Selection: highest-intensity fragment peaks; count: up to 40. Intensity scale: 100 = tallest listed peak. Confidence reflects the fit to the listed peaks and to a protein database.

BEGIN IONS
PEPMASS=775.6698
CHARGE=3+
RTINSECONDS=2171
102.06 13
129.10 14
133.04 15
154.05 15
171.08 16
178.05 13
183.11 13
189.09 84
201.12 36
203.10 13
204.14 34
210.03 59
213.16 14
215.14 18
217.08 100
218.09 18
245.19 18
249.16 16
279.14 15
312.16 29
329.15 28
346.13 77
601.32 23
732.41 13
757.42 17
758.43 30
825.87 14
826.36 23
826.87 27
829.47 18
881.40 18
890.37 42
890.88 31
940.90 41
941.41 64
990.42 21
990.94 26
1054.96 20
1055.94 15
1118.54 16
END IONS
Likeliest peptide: SEEVTEC[+57.0215]NEEEC[+57.0215]APTKEVGK 0.90
Modified residues: carbamidomethylation on C7 and carbamidomethylation on C12; Theoretical neutral mass: 2323.9784 Da; Precursor error: +3.9 ppm; Cleavages seen: 9 of 19; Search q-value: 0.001; Precursor neutral mass: 2323.988 Da
Identified fragments:
- imm E, 102.06
- y1-H2O+, 129.10
- imm C(cam), 133.04
- VT-H2O internal, 183.11
- a2+, 189.09
- VT internal, 201.12
- y2+, 204.14
- b2+, 217.08
- b3+, 346.13
- y7+, 758.43
- y14++, 825.87
- y8+, 829.47
- y15++, 890.37
- y16++, 940.90
- y16++ 13C, 941.41
- y17++, 990.42
- y18++, 1054.96
- y10+, 1118.54

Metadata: This sample is of Marchantia polymorpha origin. Enzyme: trypsin. The fragmentation method was HCD, and the measurements were made on Q Exactive.